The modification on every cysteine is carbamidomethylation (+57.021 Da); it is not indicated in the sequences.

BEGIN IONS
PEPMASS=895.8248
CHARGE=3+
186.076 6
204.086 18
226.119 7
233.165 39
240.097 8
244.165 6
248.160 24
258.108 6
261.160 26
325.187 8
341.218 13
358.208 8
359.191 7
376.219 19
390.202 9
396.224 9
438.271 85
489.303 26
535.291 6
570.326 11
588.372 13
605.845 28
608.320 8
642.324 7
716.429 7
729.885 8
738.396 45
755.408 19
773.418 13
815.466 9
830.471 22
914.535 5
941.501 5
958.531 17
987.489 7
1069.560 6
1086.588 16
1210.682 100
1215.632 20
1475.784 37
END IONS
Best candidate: no reliable match

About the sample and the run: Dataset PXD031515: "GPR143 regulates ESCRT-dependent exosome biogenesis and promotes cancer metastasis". Biological source: Homo sapiens. Spectrometer: Q Exactive.